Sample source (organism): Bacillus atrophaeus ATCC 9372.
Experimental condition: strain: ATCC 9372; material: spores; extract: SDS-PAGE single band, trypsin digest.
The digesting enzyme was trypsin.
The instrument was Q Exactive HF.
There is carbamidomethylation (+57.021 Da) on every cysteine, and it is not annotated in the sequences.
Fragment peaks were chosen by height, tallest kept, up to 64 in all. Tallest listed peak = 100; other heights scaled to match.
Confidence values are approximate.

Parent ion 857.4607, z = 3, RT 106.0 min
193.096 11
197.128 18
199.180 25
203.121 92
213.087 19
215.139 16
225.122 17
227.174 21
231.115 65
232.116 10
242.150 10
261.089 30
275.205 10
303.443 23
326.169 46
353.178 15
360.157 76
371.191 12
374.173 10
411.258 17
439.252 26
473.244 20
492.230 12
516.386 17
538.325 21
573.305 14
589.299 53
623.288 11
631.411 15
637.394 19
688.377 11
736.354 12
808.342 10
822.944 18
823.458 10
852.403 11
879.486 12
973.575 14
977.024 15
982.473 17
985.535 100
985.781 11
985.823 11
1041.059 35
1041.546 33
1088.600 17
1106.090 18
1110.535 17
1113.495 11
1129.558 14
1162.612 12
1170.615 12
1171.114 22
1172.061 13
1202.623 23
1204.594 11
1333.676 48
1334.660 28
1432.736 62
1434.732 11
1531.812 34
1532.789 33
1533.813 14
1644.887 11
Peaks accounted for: 275.205 y2 +KK, 516.386 y4 +KL, 631.411 y5 +D, 973.575 y8 +ENV, 1088.600 y9 +D, 1202.623 y10 +N, 1333.676 y11 +M, 1432.736 y12 +V, 1531.812 y13 +V, 1644.887 y14 +I, 822.944 y14++, 879.486 y15++ +L, 985.535 y17++ +PD, 1106.090 y19++ +LQ, 1170.615 y20++ +E, 231.115 b2 +VM, 360.157 b3 +E, 473.244 b4 +L, 977.024 y17-NH3++, 1041.059 y18-NH3++, 203.121 a2, 199.180 int(LI-CO), 213.087 int(PD), 227.174 int(LI), 242.150 int(LQ), 261.089 int(ME), 326.169 int(PDL), 353.178 int(ELQ-H2O), 371.191 int(ELQ), 374.173 int(MEL), 439.252 int(PDLI), 1171.114 y20++ isotope
Peptide: VMELQPDLIVVMNDENVDKLKK
ID confidence: firm
Mods: none
Monoisotopic mass: 2569.3495 Da
Error: +4.2 ppm
Explained intensity: 64%
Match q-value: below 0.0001
Source protein: ABC transporter ferrioxamine binding lipoprotein (BATR1942_17840, A0ABM5M2Q3)
Taxon: Bacillus atrophaeus
Observed mass: 2569.360 Da
Stretches of unproven order: V1-M2, P6-D7, E15-V17, K19-L20